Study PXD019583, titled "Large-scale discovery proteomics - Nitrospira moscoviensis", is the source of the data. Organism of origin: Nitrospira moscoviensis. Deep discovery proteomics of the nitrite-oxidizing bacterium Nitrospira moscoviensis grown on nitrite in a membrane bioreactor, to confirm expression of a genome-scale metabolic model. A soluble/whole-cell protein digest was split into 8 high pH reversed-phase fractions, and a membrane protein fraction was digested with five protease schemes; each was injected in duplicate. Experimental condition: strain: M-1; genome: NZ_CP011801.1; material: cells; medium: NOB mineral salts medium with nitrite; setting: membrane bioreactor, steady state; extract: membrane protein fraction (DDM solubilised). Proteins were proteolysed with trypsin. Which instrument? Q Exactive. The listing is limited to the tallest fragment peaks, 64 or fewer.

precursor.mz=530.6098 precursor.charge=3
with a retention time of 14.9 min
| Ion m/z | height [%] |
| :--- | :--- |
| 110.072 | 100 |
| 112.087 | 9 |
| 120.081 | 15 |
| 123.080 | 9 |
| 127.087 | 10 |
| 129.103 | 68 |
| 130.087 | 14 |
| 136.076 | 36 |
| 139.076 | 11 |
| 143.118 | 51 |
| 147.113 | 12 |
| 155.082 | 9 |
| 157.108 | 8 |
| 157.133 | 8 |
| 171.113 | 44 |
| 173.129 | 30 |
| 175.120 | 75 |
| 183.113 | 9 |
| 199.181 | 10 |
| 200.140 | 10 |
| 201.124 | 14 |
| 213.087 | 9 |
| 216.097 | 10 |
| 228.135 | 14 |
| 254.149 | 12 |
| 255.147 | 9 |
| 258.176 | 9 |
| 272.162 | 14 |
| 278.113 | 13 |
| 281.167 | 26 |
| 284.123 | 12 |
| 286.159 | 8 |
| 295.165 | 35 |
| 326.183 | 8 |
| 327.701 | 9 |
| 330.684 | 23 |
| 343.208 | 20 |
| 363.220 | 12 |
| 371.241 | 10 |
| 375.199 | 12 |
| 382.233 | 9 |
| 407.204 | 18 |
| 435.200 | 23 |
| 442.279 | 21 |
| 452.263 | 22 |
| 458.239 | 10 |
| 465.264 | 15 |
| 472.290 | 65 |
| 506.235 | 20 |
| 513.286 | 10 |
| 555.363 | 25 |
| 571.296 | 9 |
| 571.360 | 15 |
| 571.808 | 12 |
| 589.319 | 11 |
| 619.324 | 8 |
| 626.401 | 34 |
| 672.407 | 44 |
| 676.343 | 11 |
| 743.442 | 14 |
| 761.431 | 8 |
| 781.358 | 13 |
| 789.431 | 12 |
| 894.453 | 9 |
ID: KYNLLIGEHM(ox)AER [60%]
Peak identities:
110.072 → Imm-H
112.087 → Imm-R-NH3
136.076 → Imm-Y
157.108 → y1-H2O
175.120 → y1
375.199 → y3
458.239 → y4-CH4SO
781.358 → y7-CH4SO